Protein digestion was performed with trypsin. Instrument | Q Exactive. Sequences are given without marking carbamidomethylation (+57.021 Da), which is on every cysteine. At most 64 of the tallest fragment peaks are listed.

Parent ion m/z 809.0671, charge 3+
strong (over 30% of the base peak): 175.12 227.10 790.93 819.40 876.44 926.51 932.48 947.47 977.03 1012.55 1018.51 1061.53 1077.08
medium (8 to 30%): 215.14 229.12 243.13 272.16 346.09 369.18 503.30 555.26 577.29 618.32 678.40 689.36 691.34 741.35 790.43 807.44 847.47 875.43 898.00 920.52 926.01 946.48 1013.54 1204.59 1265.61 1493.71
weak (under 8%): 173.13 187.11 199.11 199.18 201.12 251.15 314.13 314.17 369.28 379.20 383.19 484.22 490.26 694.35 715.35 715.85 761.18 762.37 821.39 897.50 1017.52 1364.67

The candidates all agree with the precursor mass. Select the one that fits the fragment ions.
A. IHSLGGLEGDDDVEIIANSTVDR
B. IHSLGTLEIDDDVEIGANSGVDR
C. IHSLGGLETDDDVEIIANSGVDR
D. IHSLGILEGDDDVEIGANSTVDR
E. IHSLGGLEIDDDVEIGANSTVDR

Select E (IHSLGGLEIDDDVEIGANSTVDR). b and y ion matches: 8 for A, 2 for B, 5 for C, 13 for D and 15 for E.

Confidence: 0.99
Fragment assignments:
| m/z | ion |
|---|---|
| 819.40 | y8 |
| 932.48 | y9 |
| 175.12 | y1 |
| 1061.53 | y10 |
| 807.44 | b8 |
| 1265.61 | b12 |
| 1493.71 | b14 |
| 691.34 | y6 |
| 678.40 | b7 |
| 346.09 | internal DDD |
| 920.52 | b9 |
| 577.29 | y5 |
| 251.15 | b2 |
| 762.37 | y7 |
| 1364.67 | b13 |
| 490.26 | y4 |